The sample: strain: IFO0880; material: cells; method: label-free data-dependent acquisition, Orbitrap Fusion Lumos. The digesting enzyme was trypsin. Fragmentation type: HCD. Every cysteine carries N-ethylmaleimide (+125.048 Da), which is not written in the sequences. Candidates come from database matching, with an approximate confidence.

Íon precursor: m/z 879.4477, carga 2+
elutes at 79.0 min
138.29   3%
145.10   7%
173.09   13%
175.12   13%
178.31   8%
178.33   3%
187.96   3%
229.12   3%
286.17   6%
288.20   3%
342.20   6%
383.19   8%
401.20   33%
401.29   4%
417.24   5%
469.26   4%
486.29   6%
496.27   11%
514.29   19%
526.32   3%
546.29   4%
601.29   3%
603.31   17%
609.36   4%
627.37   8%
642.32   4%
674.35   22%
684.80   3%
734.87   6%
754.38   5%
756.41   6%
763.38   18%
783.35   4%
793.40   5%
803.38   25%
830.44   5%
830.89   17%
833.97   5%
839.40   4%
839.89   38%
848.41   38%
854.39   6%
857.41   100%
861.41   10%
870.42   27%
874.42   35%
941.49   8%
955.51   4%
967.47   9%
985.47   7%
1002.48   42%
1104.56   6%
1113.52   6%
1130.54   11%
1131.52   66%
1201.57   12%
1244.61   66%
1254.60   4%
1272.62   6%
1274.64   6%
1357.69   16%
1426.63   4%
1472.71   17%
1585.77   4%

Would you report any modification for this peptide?
The answer is no.

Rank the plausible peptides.
TALDILEQAEAGEIER (confidence 99%)

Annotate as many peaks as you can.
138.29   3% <?>
145.10   7% <a2>
173.09   13% <b2>
175.12   13% <y1>
178.31   8% <?>
178.33   3% <?>
187.96   3% <?>
229.12   3% <internal LD>
286.17   6% <b3>
288.20   3% <?>
342.20   6% <internal LDI>
383.19   8% <b4-H2O>
401.20   33% <b4>
401.29   4% <?>
417.24   5% <y3>
469.26   4% <?>
486.29   6% <a5>
496.27   11% <b5-H2O>
514.29   19% <b5>
526.32   3% <?>
546.29   4% <y4>
601.29   3% <?>
603.31   17% <y5>
609.36   4% <b6-H2O>
627.37   8% <b6>
642.32   4% <?>
674.35   22% <y6>
684.80   3% <?>
734.87   6% <?>
754.38   5% <?>
756.41   6% <b7>
763.38   18% <?>
783.35   4% <?>
793.40   5% <y14++>
803.38   25% <y7>
830.44   5% <?>
830.89   17% <?>
833.97   5% <?>
839.40   4% <?>
839.89   38% <?>
848.41   38% <?>
854.39   6% <?>
857.41   100% <?>
861.41   10% <?>
870.42   27% <?>
874.42   35% <y8>
941.49   8% <?>
955.51   4% <b9>
967.47   9% <?>
985.47   7% <?>
1002.48   42% <y9>
1104.56   6% <?>
1113.52   6% <y10-H2O>
1130.54   11% <?>
1131.52   66% <y10>
1201.57   12% <?>
1244.61   66% <y11>
1254.60   4% <?>
1272.62   6% <?>
1274.64   6% <?>
1357.69   16% <y12>
1426.63   4% <?>
1472.71   17% <y13>
1585.77   4% <?>

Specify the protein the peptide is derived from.
Glucosidase 2 subunit beta (FGENESH: predicted gene_12.93, A0A0K3CMZ7, Rhodotorula toruloides), residues 1136 to 1151.

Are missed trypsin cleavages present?
None.